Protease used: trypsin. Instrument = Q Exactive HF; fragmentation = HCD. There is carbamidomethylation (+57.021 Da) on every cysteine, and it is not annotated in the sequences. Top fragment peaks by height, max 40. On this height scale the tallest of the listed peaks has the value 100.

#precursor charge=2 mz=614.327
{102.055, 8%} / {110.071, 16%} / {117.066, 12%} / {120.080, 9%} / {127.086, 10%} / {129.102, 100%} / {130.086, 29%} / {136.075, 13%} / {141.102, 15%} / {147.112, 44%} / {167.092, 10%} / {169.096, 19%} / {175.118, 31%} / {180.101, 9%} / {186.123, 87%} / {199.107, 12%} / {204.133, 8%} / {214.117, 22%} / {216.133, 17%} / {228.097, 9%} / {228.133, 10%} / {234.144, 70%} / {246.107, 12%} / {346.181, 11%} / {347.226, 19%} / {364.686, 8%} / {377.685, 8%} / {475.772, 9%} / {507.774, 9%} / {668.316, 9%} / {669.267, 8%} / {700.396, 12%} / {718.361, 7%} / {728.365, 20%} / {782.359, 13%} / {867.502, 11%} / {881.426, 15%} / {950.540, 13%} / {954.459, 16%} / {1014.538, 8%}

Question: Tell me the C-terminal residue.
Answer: Lysine, written K.

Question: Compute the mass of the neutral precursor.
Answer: M = (m/z − 1.00728) × 2 = 1226.639 Da.

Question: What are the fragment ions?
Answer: y1 +K 147.112, y2 +S 234.144, y3 +I 347.226, y8 867.502, y9 +M[Oxidation] 1014.538, y9++ 507.774, b2 +NV 214.117, b7 782.359, b8 +V 881.426, y1-H2O 129.102, y1-NH3 130.086, y2-H2O 216.133, y9-CH4SO 950.540, y9-CH4SO++ 475.772, b7-CH4SO 718.361, a2 186.123, int. NL 228.133, imm H 110.071

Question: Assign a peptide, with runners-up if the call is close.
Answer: NVM[Oxidation]GHNLVISK - 99%

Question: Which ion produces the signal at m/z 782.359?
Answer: m/z 782.359 = b7; the first 7 residues (NVMGHNL), charge 1+.

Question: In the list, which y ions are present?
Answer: y1, y2, y3, y8 and y9.

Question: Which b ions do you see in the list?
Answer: b2, b7 and b8.